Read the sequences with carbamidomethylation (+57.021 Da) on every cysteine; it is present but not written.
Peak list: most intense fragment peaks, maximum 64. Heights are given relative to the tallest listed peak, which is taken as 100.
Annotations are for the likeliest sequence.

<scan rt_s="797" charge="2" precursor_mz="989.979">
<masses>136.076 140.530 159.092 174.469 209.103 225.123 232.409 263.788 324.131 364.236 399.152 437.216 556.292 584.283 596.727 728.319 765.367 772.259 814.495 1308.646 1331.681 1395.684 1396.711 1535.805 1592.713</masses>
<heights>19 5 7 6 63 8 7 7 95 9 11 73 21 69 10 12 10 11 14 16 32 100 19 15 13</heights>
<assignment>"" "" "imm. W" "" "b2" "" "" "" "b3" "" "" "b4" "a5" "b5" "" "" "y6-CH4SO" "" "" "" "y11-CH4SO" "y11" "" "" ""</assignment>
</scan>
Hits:
1. AHDLFPALWVCDLFM(ox)K (confidence 90%)
Calculated mass: 1977.9481 Da
Backbone bonds with an ion: 4 of 15
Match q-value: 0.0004
From protein: Ribonucleoside-diphosphate reductase subunit alpha (nrdA, Q9ZLF9)
Protein positions: 321-336
Precursor neutral mass: 1977.943 Da
Stretches of unproven order: A1-H2, P6-K16

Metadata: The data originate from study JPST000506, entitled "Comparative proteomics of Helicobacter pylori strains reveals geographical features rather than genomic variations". Sample conditions: organism: Helicobacter pylori. Cleaved with trypsin.